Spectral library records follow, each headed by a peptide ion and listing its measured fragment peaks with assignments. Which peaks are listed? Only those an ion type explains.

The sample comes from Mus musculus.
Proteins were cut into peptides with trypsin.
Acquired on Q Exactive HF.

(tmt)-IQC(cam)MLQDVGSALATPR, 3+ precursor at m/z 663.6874
133.0432 14 imm(C(cam))
158.0927 6 y1-NH3
175.1190 18 y1
198.0874 6 internal GSA-H2O
216.0978 6 internal GSA
230.1704 49 intact tag
242.1500 5 internal LQ
244.0928 22 internal QD
255.1449 28 y2-NH3
272.1716 13 y2
315.2591 7 a1
343.2544 24 b1
357.1769 5 internal LQD
373.2194 14 y3
426.2459 5 y4-H2O
444.2568 17 y4
471.3128 43 b2
557.3406 7 y5
603.3482 29 a3
628.3784 4 y6
631.3441 100 b3
715.4107 7 y7
734.3893 30 a4
754.4218 5 y8-H2O
762.3843 55 b4
772.4308 48 y8
871.4991 19 y9
875.4677 15 b5
986.5256 13 y10
1118.5519 14 b7
Est. probability: 99%

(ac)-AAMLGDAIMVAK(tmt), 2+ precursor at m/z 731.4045
171.1128 4 internal LG
185.0923 39 b2
217.1370 10 internal ML-CO
230.1704 64 intact tag
244.0928 3 internal GDA
245.1322 3 internal ML
286.1395 11 internal LGD
288.1378 24 a3
316.1326 100 b3
316.1695 4 internal AML
357.1764 12 internal LGDA
376.2759 66 y1
417.1797 6 internal MLGD
429.2168 38 b4
447.3129 66 y2
486.2375 5 b5
546.3822 27 y3
601.2652 5 b6
677.4222 53 y4
790.5048 10 y5
Est. probability: 99%

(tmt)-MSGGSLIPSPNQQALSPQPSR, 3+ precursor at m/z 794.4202
157.0973 8 internal PS-CO
158.0926 3 y1-NH3
167.0816 14 internal PS-H2O
175.1192 16 y1
184.1081 8 internal PN-CO
185.0922 13 internal PS
201.1233 3 internal SL
212.1031 28 internal PN
226.1185 10 internal PQ
230.1703 45 intact tag
245.1243 2 y2-NH3
313.1500 3 internal SPQ
333.2151 2 a1
340.1617 15 internal PNQ
341.1924 3 y3-H2O
342.1769 26 y3-NH3
359.2034 23 y3
361.2105 13 b1
448.2425 4 b2
468.2201 9 internal PNQQ
505.2640 2 b3
562.2855 17 b4
567.2887 3 y5-NH3
584.3151 32 y5
621.3231 34 a5
631.3073 18 b5-H2O
649.3178 100 b5
653.3358 2 y6-H2O
671.3470 36 y6
734.4070 41 a6
744.3895 13 b6-H2O
762.4013 74 b6
784.4325 20 y7
847.4896 11 a7
855.4687 25 y8
875.4850 31 b7
966.5009 3 y9-NH3
983.5266 12 y9
1059.5739 3 b9
1094.5541 3 y10-NH3
1111.5857 2 y10
1322.6805 6 y12
1506.7666 14 y14
Est. probability: 99%

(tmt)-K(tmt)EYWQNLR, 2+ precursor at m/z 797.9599
158.0927 13 y1-NH3
159.0918 20 imm(W)
175.1191 76 y1
230.1703 100 intact tag
288.2031 16 y2
385.2194 22 y3-NH3
402.2456 12 y3
530.3055 12 y4
533.3110 20 b4++
559.4344 10 a1
587.4280 29 b1
597.3401 45 b5++
654.3609 45 b6++
688.4769 11 a2
716.3839 9 y5
716.4716 26 b2
789.4451 13 prec-NH3++
851.5397 20 a3
879.4489 34 y6
879.5337 21 b3
1008.4887 13 y7
1037.6171 17 a4
1065.6119 13 b4
1193.6741 13 b5
1307.7147 15 b6
Est. probability: 99%

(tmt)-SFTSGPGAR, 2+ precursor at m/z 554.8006
120.0809 15 imm(F)
155.0814 12 internal GP
158.0923 26 y1-NH3
175.1188 64 y1
226.1185 9 internal PGA
229.1295 12 y5++
230.1699 100 intact tag
246.1558 31 y2
283.1392 5 internal GPGA
286.1503 7 y3-NH3
289.2068 11 a1
317.2018 22 b1
383.2031 22 y4-NH3
400.2296 11 y4
436.2754 12 a2
440.2247 18 y5-NH3
457.2515 8 y5
464.2703 16 b2
544.2841 9 y6
545.7972 4 prec-H2O++
565.3176 13 b3
624.3542 7 a4
634.3384 7 b4-H2O
645.3276 10 y7
652.3494 19 b4
681.3757 6 a5
691.3609 10 b5-H2O
709.3710 42 b5
792.4007 9 y8
863.4449 13 b7
Est. probability: 99%

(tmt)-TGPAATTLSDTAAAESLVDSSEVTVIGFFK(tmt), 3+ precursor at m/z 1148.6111
120.0810 7 imm(F)
143.0815 8 internal AA
173.0922 6 internal AT
173.1285 7 internal LS-CO
199.0713 7 internal DT-H2O
201.0868 7 internal AE
201.1235 8 internal LS
217.0819 7 internal DT
230.1704 58 intact tag
272.1243 4 internal AAE
376.2760 75 y1
388.2396 5 b2
523.3448 49 y2
528.3356 5 a4
556.3293 21 b4
599.3725 5 a5
627.3664 44 b5
670.4133 26 y3
727.4349 100 y4
728.4094 29 b6
811.4531 14 b7-H2O
829.4626 43 b7
840.5179 81 y5
924.5328 8 b8-H2O
939.5861 18 y6
942.5457 41 b8
1029.5784 19 b9
1040.6328 20 y7
1139.7052 7 y8
1144.6055 32 b10
1245.6517 14 b11
1299.6804 4 y23-NH3++
1316.6866 19 b12
1387.7250 22 b13
1442.8062 6 y11
1458.7668 5 b14
1587.8065 5 b15
1656.9070 5 y13
Est. probability: 99%